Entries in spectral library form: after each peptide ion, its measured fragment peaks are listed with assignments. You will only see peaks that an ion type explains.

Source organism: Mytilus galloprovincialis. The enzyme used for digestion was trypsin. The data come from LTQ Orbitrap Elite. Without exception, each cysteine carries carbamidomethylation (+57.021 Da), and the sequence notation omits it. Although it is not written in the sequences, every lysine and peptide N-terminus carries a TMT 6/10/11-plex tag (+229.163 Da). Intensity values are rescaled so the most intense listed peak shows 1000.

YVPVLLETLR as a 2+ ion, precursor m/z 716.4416
* 175.119; 394 y1
* 230.170; 1000 intact tag
* 310.213; 301 internal PVL
* 389.251; 118 y3
* 393.234; 651 b1
* 464.306; 172 a2
* 492.301; 390 b2
* 631.366; 130 y5
* 688.421; 261 b4
* 801.503; 174 b5
* 940.580; 708 y8
ID confidence: 99%

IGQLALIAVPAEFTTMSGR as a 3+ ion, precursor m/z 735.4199
* 141.103; 114 internal PA-CO
* 169.098; 139 internal PA
* 175.120; 51 y1
* 230.172; 97 intact tag
* 298.141; 162 internal PAE
* 301.164; 65 y3-H2O
* 302.148; 45 y3-NH3
* 343.256; 63 b1
* 450.214; 61 y4
* 500.342; 42 a3
* 528.338; 397 b3
* 551.260; 43 y5
* 613.427; 64 a4
* 641.421; 508 b4
* 652.312; 52 y6
* 684.465; 61 a5
* 712.460; 1000 b5
* 797.545; 81 a6
* 799.377; 81 y7
* 825.545; 833 b6
* 928.427; 52 y8
* 938.627; 195 b7
* 999.456; 101 y9
* 1009.663; 67 b8
* 1096.513; 576 y10
* 1195.585; 61 y11
ID confidence: 99%

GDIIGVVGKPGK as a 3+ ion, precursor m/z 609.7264
* 230.170; 1000 intact tag
* 287.191; 72 b1
* 376.275; 155 y1
* 402.218; 516 b2
* 433.296; 67 y2
* 487.307; 64 a3
* 515.302; 288 b3
* 530.349; 691 y3
* 600.393; 59 y8²⁺
* 628.385; 149 b4
* 685.407; 306 b5
* 756.481; 82 a6
* 784.475; 224 b6
* 883.544; 104 b7
* 944.626; 65 y5
* 1043.694; 60 y6
* 1297.822; 95 b9
ID confidence: 99%

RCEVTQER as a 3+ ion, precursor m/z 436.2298
* 102.055; 303 imm E
* 158.092; 209 y1-NH3
* 175.119; 832 y1
* 230.114; 191 internal TQ
* 287.135; 142 y2-NH3
* 304.162; 188 y2
* 386.273; 234 b1
* 415.195; 149 y3-NH3
* 432.221; 347 y3
* 518.307; 265 a2
* 529.276; 522 b2-NH3
* 533.269; 1000 y4
* 632.338; 464 y5
* 647.352; 615 a3
* 658.319; 570 b3-NH3
* 675.345; 539 b3
* 746.418; 172 a4
* 761.380; 224 y6
* 774.413; 132 b4
* 847.464; 261 a5
* 857.449; 242 b5-H2O
* 875.461; 202 b5
* 921.410; 302 y7
* 1306.676; 310 precursor
ID confidence: 99%